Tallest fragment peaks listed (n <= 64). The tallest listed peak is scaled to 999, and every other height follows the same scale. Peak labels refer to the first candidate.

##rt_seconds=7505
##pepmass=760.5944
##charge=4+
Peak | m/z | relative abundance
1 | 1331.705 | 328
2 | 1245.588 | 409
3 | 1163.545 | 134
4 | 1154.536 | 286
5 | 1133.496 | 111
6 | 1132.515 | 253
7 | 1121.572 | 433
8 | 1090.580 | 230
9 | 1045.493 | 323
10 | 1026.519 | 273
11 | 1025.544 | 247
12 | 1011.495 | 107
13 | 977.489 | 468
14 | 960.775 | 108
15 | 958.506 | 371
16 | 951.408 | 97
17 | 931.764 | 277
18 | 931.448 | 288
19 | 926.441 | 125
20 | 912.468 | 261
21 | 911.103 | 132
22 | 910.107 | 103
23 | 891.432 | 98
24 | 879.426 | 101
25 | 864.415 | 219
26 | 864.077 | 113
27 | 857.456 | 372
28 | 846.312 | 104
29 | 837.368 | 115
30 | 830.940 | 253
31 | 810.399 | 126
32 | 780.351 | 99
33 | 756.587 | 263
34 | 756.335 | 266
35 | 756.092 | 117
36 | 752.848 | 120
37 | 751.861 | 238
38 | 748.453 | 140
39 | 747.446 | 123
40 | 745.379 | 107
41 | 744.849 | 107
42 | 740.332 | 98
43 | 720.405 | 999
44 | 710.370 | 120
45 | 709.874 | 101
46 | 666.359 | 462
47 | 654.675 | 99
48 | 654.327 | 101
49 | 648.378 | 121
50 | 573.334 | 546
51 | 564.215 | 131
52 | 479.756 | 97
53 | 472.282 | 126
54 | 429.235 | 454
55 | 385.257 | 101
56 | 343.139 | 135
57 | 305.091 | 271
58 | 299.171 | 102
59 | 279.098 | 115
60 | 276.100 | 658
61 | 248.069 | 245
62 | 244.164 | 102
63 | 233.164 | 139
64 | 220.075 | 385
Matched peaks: [(385.26, "y_3+ +PIR"), (472.28, "y_4+ +S"), (573.33, "y_5+ +T"), (720.41, "y_6+ +F"), (857.46, "y_7+ +H"), (429.24, "y_7++"), (958.51, "y_8+ +T"), (479.76, "y_8++"), (1121.57, "y_9+ +Y"), (1331.71, "y_11+ +PI"), (666.36, "y_11++"), (709.87, "y_12++ +S"), (248.07, "b_2+ +C(+57.02)S"), (305.09, "b_3+ +G"), (846.31, "b_15-NH3++"), (220.08, "a_2+"), (756.09, "p-H2O++++"), (756.34, "p-NH3++++"), (710.37, "y_12++ iso1"), (756.59, "p-NH3++++ iso1")]
Plausible peptides:
#1 C(+57.02)SGM(+15.99)DNDFHHYGLASPIYTHFTSPIR (fairly high)
Elemental formula: C134H191N37O41S2 | Precursor error: +1.5 ppm | Explained intensity: 44% | Bonds covered: 11 of 25 | Precursor neutral mass: 3038.348 Da

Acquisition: Sample: Homo sapiens. Sample conditions: strain: LoVo. The technique used to fragment the peptides was HCD.